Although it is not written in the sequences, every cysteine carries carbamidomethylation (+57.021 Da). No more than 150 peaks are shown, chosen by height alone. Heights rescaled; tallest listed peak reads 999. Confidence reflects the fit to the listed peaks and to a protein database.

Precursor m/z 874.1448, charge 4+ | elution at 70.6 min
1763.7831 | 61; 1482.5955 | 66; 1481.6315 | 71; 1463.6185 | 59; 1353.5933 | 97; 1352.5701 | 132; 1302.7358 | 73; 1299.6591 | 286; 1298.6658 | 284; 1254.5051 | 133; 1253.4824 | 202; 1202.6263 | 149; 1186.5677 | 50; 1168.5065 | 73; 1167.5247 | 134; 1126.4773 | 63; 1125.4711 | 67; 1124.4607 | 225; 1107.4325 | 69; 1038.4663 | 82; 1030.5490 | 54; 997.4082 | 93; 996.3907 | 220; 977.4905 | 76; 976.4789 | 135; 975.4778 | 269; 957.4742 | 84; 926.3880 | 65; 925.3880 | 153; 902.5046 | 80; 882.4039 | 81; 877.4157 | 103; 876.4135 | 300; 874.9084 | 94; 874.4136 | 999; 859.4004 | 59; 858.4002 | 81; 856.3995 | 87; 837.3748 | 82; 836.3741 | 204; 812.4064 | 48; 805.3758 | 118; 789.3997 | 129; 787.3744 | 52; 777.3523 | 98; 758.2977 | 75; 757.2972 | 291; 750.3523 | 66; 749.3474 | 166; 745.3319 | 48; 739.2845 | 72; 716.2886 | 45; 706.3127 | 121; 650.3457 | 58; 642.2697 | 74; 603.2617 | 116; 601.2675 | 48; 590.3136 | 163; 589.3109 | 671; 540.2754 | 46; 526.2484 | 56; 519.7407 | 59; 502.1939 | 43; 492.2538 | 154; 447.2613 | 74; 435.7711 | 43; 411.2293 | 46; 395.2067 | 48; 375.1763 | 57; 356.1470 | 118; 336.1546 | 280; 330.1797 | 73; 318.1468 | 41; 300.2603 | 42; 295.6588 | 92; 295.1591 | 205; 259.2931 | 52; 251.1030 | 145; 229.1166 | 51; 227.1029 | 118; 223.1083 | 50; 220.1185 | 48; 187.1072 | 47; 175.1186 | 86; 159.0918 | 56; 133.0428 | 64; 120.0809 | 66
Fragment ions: [(175.1186, "y1 +R"), (395.2067, "y3 +GY"), (492.2538, "y4 +P"), (589.3109, "y5 +P"), (295.1591, "y5++"), (749.3474, "y6 +C"), (375.1763, "y6++"), (836.3741, "y7 +S"), (996.3907, "y8 +C"), (1124.4607, "y9 +Q"), (1253.4824, "y10 +E"), (1352.5701, "y11 +V"), (1481.6315, "y12 +E"), (187.1072, "b2 +VS"), (706.3127, "b7"), (805.3758, "b8 +V"), (876.4135, "b9 +A"), (975.4778, "b10 +V"), (1107.4325, "y9-NH3"), (1463.6185, "y12-H2O"), (787.3744, "b8-H2O"), (858.4002, "b9-H2O"), (957.4742, "b10-H2O"), (227.1029, "internal PE"), (229.1166, "internal EV"), (318.1468, "internal PGY"), (356.1470, "internal PEE"), (642.2697, "internal PEETGQ"), (133.0428, "immonium C(cam)"), (295.6588, "y5++ isotope"), (590.3136, "y5 isotope"), (750.3523, "y6 isotope"), (837.3748, "y7 isotope"), (859.4004, "b9-H2O isotope"), (877.4157, "b9 isotope"), (976.4789, "b10 isotope"), (977.4905, "b10 2nd isotope"), (1125.4711, "y9 isotope"), (1126.4773, "y9 2nd isotope")]
Proposed sequence: VSGISM[Oxidation]DVAVPEETGQDPALEVEQCSCPPGYR
Chance of being right: 99%
Theoretical neutral mass: 3492.5483 Da
Mass error: +0.5 ppm
From protein: Basement membrane-specific heparan sulfate proteoglycan core protein (HSPG2, P98160)
Neutral mass: 3492.550 Da
Order not shown by the fragments: V1-S2, G3-D7, P11-L20, G30-Y31

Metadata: This sample is of Homo sapiens origin. Conditions of this sample: material: laser-microdissected kidney biopsy tissue (FFPE); clinical group: idiopathic nephrotic syndrome. The enzyme used for digestion was trypsin. MS2 spectra: HCD, acquired on Orbitrap Exploris 480.